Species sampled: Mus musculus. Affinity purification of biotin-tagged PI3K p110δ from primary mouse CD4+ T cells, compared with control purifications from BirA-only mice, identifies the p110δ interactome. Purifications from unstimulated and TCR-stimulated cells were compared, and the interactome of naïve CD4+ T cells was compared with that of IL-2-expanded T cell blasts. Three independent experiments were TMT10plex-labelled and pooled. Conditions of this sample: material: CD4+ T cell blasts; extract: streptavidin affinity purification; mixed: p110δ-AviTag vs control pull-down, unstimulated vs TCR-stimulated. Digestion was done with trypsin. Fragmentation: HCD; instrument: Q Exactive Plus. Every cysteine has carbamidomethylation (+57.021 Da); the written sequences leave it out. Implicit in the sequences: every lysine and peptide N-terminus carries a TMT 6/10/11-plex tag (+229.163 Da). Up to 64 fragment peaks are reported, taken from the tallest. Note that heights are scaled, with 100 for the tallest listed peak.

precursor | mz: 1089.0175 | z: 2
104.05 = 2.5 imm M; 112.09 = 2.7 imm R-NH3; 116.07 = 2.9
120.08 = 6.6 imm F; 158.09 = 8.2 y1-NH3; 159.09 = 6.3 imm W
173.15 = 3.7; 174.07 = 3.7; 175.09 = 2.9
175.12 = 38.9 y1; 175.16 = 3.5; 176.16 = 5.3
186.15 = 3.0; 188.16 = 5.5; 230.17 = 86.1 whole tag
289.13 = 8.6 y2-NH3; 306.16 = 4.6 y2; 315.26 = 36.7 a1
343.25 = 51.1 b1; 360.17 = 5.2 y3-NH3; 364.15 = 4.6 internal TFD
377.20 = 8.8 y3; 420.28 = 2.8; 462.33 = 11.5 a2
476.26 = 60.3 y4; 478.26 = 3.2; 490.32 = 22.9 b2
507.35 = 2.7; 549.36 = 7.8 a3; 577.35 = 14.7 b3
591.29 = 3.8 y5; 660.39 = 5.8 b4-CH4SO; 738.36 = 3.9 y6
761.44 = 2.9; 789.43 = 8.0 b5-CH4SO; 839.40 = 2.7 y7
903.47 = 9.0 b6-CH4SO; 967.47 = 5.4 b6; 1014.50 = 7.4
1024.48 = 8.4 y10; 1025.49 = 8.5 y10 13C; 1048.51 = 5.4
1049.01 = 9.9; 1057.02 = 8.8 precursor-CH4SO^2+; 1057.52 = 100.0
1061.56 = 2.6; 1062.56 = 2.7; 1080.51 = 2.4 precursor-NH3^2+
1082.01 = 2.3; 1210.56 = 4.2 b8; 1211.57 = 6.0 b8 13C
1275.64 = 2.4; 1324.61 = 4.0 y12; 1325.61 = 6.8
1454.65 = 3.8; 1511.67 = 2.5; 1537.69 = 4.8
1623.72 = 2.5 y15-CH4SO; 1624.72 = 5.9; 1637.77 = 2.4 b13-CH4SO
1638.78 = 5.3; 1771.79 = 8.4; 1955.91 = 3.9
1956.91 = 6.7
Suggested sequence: LFSM[Oxidation]ENWGGATFDVAMR
ID confidence: 0.99
Mods: oxidation on M4 | Molecular formula: C94[13C]4H146N23[15N]O28S2 | Monoisotopic mass: 2176.0284 Da | Intensity explained: 68% | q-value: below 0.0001 | Precursor neutral mass: 2176.020 Da | Residues the ladder does not order: M4-E5, G9-A10